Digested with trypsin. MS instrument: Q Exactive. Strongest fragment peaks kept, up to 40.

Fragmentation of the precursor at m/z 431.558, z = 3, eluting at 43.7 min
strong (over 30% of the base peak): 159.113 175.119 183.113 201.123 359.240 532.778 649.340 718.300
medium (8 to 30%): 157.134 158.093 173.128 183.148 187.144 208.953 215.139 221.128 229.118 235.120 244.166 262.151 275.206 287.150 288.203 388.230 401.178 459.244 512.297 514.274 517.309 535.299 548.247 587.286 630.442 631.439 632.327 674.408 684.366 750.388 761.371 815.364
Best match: EVFREDGTAIR (99%)
Formula: C55H89N17O19 | Calculated monoisotopic mass: 1291.6521 Da | Intensity explained: 44% | Backbone bonds with an ion: 7 of 10 | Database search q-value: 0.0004 | Neutral mass: 1291.652 Da
Peak labels:
- y1-NH3+, 158.093
- y1+, 175.119
- a2+, 201.123
- b2+, 229.118
- y2+, 288.203
- y3+, 359.240
- internal RED, 401.178
- y8++, 459.244
- b4-H2O+, 514.274
- y5+, 517.309
- y9++, 532.778
- internal FRED, 548.247
- y7+, 761.371
- b7-H2O+, 815.364